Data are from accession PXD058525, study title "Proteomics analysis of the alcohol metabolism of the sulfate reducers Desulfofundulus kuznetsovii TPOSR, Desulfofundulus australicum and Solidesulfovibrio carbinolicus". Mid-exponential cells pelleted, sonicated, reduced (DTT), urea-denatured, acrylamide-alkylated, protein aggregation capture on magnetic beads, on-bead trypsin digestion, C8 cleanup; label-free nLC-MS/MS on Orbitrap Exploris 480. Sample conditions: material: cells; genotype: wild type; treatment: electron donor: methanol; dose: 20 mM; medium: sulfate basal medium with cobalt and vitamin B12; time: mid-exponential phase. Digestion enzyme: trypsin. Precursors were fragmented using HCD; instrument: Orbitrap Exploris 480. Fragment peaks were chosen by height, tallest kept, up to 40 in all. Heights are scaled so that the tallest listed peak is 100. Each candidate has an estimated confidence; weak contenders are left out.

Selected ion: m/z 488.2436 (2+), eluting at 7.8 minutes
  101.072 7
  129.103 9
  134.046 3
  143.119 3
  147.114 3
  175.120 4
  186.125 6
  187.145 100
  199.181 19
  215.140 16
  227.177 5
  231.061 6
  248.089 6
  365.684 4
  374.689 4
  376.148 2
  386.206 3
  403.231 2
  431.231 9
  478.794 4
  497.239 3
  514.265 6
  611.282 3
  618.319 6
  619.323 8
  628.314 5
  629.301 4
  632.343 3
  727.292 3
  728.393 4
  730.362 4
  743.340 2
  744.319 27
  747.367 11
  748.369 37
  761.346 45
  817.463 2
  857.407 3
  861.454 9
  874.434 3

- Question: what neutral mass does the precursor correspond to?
  Multiplying (m/z − 1.00728) by 2 gives a neutral mass of 974.473 Da.

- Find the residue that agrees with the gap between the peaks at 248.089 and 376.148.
  The residue matching the gap of 128.059 is glutamine (Q), residue mass 128.059.

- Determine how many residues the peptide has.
  Peptide length = 9 residues.

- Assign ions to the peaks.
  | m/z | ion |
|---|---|
| 187.145 | a2+ |
| 761.346 | y7+ |
| 744.319 | y7-NH3+ |
| 215.140 | b2+ |
| 101.072 | Q immonium |
| 248.089 | y2+ |
| 186.125 | internal GK |
| 231.061 | y2-NH3+ |
| 728.393 | b7+ |
| 386.206 | internal GKEA |
| 134.046 | y1+ |
| 857.407 | y8-NH3+ |
| 874.434 | y8+ |
| 376.148 | y3+ |
| 743.340 | y7-H2O+ |

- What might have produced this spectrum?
  TLGKEAQND
Certainty: firm